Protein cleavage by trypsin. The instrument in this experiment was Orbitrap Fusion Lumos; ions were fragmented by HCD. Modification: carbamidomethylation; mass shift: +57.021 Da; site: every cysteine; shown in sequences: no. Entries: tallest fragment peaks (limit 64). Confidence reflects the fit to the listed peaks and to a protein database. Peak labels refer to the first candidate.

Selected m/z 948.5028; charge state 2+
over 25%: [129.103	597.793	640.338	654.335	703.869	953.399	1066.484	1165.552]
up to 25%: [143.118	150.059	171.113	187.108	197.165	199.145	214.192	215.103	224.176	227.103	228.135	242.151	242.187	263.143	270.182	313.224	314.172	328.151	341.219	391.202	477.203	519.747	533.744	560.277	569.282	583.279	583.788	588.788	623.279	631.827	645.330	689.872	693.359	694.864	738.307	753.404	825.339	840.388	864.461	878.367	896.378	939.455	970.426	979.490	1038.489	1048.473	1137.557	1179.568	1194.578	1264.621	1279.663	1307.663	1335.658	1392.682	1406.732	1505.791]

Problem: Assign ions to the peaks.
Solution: y1 +M = 150.059 | y2 +L = 263.143 | y4 +AG = 391.202 | b2 +KL = 242.187 | b8 = 864.461 | b9 +D = 979.490 | b11 +SA = 1137.557 | b11^2 = 569.282 | b12 +G = 1194.578 | b12^2 = 597.793 | b13 +L = 1307.663 | b13^2 = 654.335 | b14 +V = 1406.732 | b14^2 = 703.869 | b15 +V = 1505.791 | b15^2 = 753.404 | b2-H2O = 224.176 | b11-H2O^2 = 560.277 | b12-H2O^2 = 588.788 | b13-H2O^2 = 645.330 | b14-H2O^2 = 694.864 | a2 = 214.192 | a13 = 1279.663 | int. VAG = 228.135 | int. AGL = 242.151 | int. GLV = 270.182 | int. PET = 328.151 | int. AGLV = 341.219 | int. PETGTH = 623.279

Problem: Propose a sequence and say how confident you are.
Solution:
1. KLPETGTHDSAGLVVAGLM [almost certain, 99%]

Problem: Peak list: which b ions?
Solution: b2, b8, b9, b11, b12, b13, b14 and b15.